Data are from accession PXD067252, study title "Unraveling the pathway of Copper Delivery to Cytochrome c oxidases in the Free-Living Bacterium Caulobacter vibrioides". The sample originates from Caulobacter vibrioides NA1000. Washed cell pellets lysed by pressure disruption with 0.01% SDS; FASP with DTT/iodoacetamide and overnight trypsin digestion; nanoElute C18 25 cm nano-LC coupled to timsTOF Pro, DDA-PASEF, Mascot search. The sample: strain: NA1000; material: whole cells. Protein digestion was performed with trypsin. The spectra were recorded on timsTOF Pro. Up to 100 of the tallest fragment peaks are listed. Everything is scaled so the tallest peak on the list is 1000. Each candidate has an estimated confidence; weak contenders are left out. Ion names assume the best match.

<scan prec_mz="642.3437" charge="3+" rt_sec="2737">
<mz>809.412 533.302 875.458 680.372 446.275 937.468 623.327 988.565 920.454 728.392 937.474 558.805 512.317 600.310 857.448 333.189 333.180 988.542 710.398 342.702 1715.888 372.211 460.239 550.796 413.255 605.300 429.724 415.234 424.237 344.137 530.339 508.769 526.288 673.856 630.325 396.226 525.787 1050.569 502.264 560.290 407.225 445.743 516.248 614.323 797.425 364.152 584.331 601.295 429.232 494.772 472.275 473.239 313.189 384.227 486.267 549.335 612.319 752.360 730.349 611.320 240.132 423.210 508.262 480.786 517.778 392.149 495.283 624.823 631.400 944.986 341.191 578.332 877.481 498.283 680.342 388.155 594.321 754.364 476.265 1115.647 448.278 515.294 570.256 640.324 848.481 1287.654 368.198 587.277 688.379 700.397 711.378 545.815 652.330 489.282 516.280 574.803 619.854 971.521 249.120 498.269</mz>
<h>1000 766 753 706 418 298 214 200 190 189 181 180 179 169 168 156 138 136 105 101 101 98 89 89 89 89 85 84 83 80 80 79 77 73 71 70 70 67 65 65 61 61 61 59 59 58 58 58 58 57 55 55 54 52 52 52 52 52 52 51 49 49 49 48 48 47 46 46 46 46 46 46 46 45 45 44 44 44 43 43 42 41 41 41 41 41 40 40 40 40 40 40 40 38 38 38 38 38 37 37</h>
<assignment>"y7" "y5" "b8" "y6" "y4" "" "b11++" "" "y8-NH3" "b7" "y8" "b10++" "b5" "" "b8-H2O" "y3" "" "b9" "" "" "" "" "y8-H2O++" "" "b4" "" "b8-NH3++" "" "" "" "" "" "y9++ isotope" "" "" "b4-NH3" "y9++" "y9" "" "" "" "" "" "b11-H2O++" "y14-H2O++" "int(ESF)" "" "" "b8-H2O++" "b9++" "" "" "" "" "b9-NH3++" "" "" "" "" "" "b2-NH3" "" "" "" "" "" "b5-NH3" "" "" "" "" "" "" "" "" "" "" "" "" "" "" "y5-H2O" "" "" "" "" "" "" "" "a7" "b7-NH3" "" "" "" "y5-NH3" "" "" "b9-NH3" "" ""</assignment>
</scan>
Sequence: KQGVVESFLQEFSLGTR
Chance of being right: 99%
Matched intensity: 60% | Protein match: Bifunctional protein PutA (putA, A0A0H3C5Q1) | Protein positions: 53-69 | Precursor neutral mass: 1924.009 Da